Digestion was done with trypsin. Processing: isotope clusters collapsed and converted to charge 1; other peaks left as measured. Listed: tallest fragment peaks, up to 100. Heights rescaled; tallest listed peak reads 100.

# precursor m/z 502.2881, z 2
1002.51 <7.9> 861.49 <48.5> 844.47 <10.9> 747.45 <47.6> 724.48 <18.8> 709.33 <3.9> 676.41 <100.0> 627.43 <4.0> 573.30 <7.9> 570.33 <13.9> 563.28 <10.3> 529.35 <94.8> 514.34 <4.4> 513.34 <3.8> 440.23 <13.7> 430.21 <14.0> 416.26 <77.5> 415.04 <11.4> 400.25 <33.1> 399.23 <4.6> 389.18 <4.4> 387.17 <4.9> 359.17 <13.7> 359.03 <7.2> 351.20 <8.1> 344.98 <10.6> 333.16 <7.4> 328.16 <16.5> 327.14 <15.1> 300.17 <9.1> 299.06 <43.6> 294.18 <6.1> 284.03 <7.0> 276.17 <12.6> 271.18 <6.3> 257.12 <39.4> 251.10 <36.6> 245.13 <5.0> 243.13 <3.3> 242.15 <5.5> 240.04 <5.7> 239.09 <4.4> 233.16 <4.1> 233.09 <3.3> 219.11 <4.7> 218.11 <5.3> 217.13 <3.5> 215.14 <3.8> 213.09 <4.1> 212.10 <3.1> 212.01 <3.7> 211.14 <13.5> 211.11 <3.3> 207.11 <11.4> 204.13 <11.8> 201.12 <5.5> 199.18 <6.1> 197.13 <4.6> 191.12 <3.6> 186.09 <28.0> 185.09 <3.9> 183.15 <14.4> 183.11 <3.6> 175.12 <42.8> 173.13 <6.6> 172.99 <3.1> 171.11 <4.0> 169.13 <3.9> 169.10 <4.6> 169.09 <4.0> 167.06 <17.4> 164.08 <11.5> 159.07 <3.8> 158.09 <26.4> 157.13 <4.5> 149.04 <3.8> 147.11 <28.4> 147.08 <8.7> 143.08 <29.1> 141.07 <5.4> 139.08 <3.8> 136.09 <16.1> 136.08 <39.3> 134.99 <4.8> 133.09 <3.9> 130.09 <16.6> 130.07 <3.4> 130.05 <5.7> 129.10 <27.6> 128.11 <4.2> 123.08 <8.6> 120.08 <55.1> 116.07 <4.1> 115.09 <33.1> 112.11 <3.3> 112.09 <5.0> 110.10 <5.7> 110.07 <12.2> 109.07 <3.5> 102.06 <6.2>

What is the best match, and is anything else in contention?
AANAFLGALR
Confidence: very high
Other possibilities: -

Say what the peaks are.
175.12 -> y1, 416.26 -> y4, 529.35 -> y5, 676.41 -> y6, 747.45 -> y7, 861.49 -> y8, 143.08 -> b2, 257.12 -> b3, 328.16 -> b4, 158.09 -> y1-NH3, 271.18 -> y2-NH3, 399.23 -> y4-NH3, 844.47 -> y8-NH3, 115.09 -> a2, 300.17 -> a4, 171.11 -> internal-LG, 186.09 -> internal-AN, 191.12 -> internal-AF-CO, 219.11 -> internal-AF, 242.15 -> internal-LGA, 333.16 -> internal-NAF, 112.09 -> immonium R-NH3, 120.08 -> immonium F

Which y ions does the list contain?
y1, y4, y5, y6, y7 and y8.

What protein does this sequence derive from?
Annexin (LOC104217440, A0A1U7VM17, Nicotiana sylvestris), residues 227 to 236 (shared; other genes: 1).

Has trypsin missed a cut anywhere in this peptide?
None.

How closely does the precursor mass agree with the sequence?
The error is +0.6 ppm, given a calculated m/z of 502.2878.